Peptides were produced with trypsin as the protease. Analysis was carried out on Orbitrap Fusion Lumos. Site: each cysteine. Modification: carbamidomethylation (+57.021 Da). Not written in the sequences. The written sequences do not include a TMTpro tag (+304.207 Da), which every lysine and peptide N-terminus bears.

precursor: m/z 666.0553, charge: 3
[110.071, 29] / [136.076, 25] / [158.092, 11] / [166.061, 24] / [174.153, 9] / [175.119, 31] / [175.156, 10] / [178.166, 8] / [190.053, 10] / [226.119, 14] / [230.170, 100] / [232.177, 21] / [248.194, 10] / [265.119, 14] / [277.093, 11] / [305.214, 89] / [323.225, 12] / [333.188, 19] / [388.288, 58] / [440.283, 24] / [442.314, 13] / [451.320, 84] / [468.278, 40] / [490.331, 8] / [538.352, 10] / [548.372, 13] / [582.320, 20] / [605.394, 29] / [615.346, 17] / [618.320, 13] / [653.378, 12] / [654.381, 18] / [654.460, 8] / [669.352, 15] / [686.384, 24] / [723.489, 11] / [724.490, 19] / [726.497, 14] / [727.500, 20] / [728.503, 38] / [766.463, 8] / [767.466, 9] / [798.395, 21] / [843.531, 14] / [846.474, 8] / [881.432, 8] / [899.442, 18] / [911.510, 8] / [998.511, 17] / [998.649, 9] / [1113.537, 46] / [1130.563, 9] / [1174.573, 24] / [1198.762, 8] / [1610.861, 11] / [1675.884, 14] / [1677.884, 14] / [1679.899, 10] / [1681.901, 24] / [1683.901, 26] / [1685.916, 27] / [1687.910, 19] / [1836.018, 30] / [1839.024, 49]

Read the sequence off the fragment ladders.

Converting the precursor at m/z 666.0553 (3+) to neutral mass gives 1995.144 Da.

y series, C-terminal residue first, counted from water plus a proton (19.018):
y1 451.320: +432.302 = K(+304.21)
y3 998.649: +547.329 = a gap consistent with D + K(+304.21)
y5 1198.762: +200.113 = a gap consistent with L/I + S, or T + V
Delta (MH+ - last y): 797.39 = a stretch that the mass alone does not identify

b ions: N-terminus first, starting mass one proton (1.007):
b1 468.278: +467.271 = Y with the terminal +304.21
b2 582.320: +114.042 = N
b3 669.352: +87.032 = S
b4 798.395: +129.043 = E
b5 899.442: +101.047 = T
b6 998.511: +99.069 = V
b7 1113.537: +115.026 = D
Between the last b ion and the whole peptide (MH+ - H2O): 864.60 = tentatively K(+304.21) + K(+304.21)

Across the two ladders, b 1113.537 to the complement of y 451.320: 432.30 = K(+304.21)

For the matched peptide, YNSETVDKK, the calculated mass is 1995.146 Da.

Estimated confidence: secure
Peak assignments:
  451.32 y1
  442.31 y2²⁺
  998.65 y3
  1198.76 y5
  468.28 b1
  582.32 b2
  669.35 b3
  798.40 b4
  899.44 b5
  998.51 b6
  1113.54 b7
  881.43 b5-H2O
  440.28 a1
  136.08 immonium Y
  305.21 cleaved tag